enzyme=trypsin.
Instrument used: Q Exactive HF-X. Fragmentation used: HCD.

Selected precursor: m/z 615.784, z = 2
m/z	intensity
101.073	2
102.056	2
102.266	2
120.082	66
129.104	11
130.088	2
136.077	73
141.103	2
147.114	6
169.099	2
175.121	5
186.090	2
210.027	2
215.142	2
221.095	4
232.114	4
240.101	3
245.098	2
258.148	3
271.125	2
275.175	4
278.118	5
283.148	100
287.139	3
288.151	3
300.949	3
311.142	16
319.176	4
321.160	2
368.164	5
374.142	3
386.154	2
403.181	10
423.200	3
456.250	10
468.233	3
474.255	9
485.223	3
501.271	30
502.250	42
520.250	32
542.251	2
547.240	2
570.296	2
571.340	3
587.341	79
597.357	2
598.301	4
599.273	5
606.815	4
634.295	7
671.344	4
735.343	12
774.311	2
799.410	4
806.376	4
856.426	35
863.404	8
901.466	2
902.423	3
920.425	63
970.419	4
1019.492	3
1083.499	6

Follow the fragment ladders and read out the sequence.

A neutral mass of 1229.553 Da follows from the precursor at m/z 615.784 with charge 2+.

y series, read from the C-terminus, starting from water plus a proton (19.018):
y1 147.114: +128.096 = K
y 520.250: +373.136 = an unread stretch
y 634.295: +114.045 = N
y 735.343: +101.048 = T
y 806.376: +71.033 = A
y 863.404: +57.028 = G
y 920.425: +57.021 = G
y 1083.499: +163.074 = Y
Remaining mass between the last y ion and MH+: 147.06 = F

Reading the b ions from the N-terminus, with a proton (1.007) as the start:
b2 311.142: +310.135 = a gap that fits F + Y (order open)
b3 368.164: +57.022 = G

These singly charged ions give only part of the sequence: FYGGATN<gap 373.136>K.

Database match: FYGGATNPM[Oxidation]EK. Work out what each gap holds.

373.136: PM[Oxidation]E, 373.131 by calculation
Peptide mass: 1229.539 Da (calculated).

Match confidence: 99%
Peak identities: 147.114 y1+ | 520.250 y4+ | 634.295 y5+ | 735.343 y6+ | 806.376 y7+ | 863.404 y8+ | 920.425 y9+ | 1083.499 y10+ | 542.251 y10++ | 311.142 b2+ | 368.164 b3+ | 129.104 y1-H2O+ | 130.088 y1-NH3+ | 258.148 y2-H2O+ | 456.250 y4-CH4SO+ | 570.296 y5-CH4SO+ | 671.344 y6-CH4SO+ | 423.200 y8-H2O++ | 856.426 y9-CH4SO+ | 902.423 y9-H2O+ | 1019.492 y10-CH4SO+ | 283.148 a2+ | 186.090 GGA internal | 221.095 YG internal | 245.098 PM[Oxidation] internal | 278.118 YGG internal | 287.139 ATN internal | 374.142 PM[Oxidation]E internal | 102.056 Imm-E | 120.082 Imm-F | 136.077 Imm-Y